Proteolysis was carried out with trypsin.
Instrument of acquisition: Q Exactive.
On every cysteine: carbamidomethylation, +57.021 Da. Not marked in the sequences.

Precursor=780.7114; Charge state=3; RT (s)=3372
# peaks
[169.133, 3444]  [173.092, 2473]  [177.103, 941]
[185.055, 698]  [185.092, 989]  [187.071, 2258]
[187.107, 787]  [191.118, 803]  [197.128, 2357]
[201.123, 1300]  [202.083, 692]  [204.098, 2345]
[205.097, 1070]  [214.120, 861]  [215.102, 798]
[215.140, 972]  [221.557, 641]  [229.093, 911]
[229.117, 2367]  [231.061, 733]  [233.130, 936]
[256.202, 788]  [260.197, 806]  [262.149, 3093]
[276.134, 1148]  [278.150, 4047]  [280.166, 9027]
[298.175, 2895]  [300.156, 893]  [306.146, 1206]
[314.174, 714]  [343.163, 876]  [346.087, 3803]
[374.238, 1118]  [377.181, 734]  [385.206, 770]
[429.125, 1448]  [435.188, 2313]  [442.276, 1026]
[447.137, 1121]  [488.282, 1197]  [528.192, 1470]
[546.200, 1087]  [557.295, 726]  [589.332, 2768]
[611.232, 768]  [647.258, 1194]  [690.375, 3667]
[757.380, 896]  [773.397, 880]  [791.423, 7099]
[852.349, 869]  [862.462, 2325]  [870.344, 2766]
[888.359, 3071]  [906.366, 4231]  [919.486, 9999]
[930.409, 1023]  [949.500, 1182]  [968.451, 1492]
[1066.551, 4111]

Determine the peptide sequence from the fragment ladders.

Precursor neutral mass is 2339.112 Da (m/z 780.7114, charge state 3+).

y series, C-terminal end first, starting from the mass of water plus a proton (19.018):
y2 260.197: +241.179 = a gap that could be K + L/I
y3 374.238: +114.041 = N
y4 488.282: +114.044 = N
y5 589.332: +101.050 = T
y6 690.375: +101.043 = T
y7 791.423: +101.048 = T
y8 862.462: +71.039 = A
y9 919.486: +57.024 = G
y10 1066.551: +147.065 = F
Delta mass, final y ion to intact peptide (MH+): 1273.57 = an unread stretch

Beginning at a proton (1.007), read the b ions from the N-terminus:
b2 231.061: +230.054 = maybe D + D
b3 346.087: +115.026 = D
b4 447.137: +101.050 = T
b5 546.200: +99.063 = V
b6 647.258: +101.058 = T
b(n) 906.366: +259.108 = a gap that could be C(+57.02) + V, or M + Q

Between the cleavages of b 906.366 and y 1066.551, by the precursor mass: 368.21 = an unread stretch

The steps fix <230.054>DTVT<259.108><368.21>FGATTTNN<241.179>, where a mass stands for residues that they leave open.

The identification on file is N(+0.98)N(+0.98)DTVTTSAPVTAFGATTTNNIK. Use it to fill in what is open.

N(+0.98)N(+0.98) weighs 230.054, for the gap of 230.054.
TSA weighs 259.117, for the gap of 259.108.
PVTA weighs 368.206, for the gap of 368.21.
IK weighs 241.179, for the gap of 241.179.
Its calculated mass is 2339.113 Da, and the precursor gives 2339.112.

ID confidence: 99%
Peaks accounted for: 260.197 -> y2, 374.238 -> y3, 488.282 -> y4, 589.332 -> y5, 690.375 -> y6, 791.423 -> y7, 862.462 -> y8, 919.486 -> y9, 1066.551 -> y10, 231.061 -> b2, 346.087 -> b3, 447.137 -> b4, 546.200 -> b5, 647.258 -> b6, 906.366 -> b9, 429.125 -> b4-H2O, 528.192 -> b5-H2O, 888.359 -> b9-H2O, 169.133 -> int PV-CO, 173.092 -> int TA, 177.103 -> int FG-CO, 197.128 -> int PV, 201.123 -> int TV, 205.097 -> int FG, 229.093 -> int NN, 276.134 -> int AFG, 280.166 -> int PVT-H2O, 298.175 -> int PVT, 377.181 -> int TAFG